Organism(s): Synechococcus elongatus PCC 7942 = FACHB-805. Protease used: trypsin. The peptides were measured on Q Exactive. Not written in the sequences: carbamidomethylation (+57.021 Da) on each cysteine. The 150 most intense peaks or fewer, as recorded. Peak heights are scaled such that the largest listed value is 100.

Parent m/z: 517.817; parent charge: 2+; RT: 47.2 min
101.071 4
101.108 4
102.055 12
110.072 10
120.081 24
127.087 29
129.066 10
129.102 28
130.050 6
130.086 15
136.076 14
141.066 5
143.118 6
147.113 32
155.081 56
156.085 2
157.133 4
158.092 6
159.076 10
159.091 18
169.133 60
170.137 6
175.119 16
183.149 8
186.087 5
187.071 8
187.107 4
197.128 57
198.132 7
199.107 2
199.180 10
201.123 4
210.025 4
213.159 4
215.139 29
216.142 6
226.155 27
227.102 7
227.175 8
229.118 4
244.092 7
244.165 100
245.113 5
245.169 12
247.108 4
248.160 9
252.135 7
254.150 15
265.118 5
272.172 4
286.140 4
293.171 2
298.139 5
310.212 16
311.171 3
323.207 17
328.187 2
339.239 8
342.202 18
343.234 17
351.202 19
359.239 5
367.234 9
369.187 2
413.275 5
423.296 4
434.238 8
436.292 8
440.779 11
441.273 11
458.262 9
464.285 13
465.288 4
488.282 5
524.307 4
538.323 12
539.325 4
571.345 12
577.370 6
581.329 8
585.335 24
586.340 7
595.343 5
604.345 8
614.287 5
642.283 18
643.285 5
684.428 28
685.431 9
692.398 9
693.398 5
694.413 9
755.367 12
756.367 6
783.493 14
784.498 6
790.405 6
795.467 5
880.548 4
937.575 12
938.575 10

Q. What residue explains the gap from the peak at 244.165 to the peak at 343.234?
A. A residue mass of 99.068, that of valine (V), matches the observed gap of 99.069.

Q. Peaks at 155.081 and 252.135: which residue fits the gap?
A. Observed 97.054, residue mass 97.053, matched to proline (P).

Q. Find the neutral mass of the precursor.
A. Neutral mass: 1033.619 Da; formula: (m/z − 1.00728) × 2.

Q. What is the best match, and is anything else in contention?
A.
- PGPVLIDVPK 99%

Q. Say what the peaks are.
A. y1+ 147.113, y2+ 244.165, y3+ 343.234, y4+ 458.262, y5+ 571.345, y6+ 684.428, y7+ 783.493, y8+ 880.548, y8++ 440.779, y9+ 937.575, b2+ 155.081, b3+ 252.135, b4+ 351.202, b5+ 464.285, b6+ 577.370, b7+ 692.398, y1-H2O+ 129.102, y1-NH3+ 130.086, y2-H2O+ 226.155, a2+ 127.087, a4+ 323.207, a5+ 436.292, int GPV 254.150, int PVL 310.212, int IDV 328.187, int LID 342.202, int GPVL 367.234, int PVLI 423.296, int VLID 441.273, int PVLID 538.323, immonium K 101.108, b2+ iso1 156.085, y2+ iso1 245.169, b5+ iso1 465.288, int PVLID iso1 539.325, y6+ iso1 685.431, b7+ iso1 693.398, y7+ iso1 784.498, y9+ iso1 938.575